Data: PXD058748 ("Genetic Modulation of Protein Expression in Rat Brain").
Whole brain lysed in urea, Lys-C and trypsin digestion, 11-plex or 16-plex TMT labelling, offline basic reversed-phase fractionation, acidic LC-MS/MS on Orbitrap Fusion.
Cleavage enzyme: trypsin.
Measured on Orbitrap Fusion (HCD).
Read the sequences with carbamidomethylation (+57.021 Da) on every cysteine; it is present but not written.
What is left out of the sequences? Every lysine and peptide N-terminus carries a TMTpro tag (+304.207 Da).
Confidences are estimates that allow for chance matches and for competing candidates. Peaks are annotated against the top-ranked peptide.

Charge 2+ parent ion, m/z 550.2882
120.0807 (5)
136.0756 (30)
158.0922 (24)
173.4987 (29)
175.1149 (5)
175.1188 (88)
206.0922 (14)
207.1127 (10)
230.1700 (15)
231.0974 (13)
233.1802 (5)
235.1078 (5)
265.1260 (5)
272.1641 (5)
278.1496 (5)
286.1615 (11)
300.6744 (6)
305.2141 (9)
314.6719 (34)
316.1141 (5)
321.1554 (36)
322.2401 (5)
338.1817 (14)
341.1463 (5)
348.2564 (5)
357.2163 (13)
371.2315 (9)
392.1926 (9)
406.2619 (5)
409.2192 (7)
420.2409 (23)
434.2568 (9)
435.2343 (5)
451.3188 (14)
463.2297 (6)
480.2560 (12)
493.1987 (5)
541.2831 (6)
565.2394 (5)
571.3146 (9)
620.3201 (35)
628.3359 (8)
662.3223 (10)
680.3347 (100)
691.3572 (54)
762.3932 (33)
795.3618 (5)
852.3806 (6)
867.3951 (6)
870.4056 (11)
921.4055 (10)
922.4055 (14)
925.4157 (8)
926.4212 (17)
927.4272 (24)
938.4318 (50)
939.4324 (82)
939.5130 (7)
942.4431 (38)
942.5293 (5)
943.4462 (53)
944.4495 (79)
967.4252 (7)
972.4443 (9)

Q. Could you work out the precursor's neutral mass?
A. From (m/z − 1.00728) × 2 we get 1098.562 Da.

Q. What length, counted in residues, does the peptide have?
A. The peptide has 7 residues.

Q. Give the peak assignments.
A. 680.33 is y6 | 175.12 is y1 | 691.36 is b4 | 321.16 is y2-NH3 | 620.32 is b3 | 762.39 is b5 | 136.08 is Y immonium | 158.09 is y1-NH3 | 420.24 is b1 | 338.18 is y2 | 480.26 is y4 | 662.32 is y6-H2O | 207.11 is internal AY-CO | 392.19 is y3-NH3 | 305.21 is tag ion | 409.22 is y3 | 463.23 is y4-NH3 | 541.28 is p-H2O++ | 235.11 is internal AY

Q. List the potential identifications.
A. DEAAAYR
Reliability: 98%
Not ruled out: none in contention

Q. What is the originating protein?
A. Amyloid-beta A4 precursor protein-binding family A member 1 (Apba1, O35430), residues 222 to 228.

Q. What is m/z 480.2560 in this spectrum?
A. The ion y4 gives the peak at m/z 480.2560; it corresponds to the last 4 residues (AAYR), charge 1+.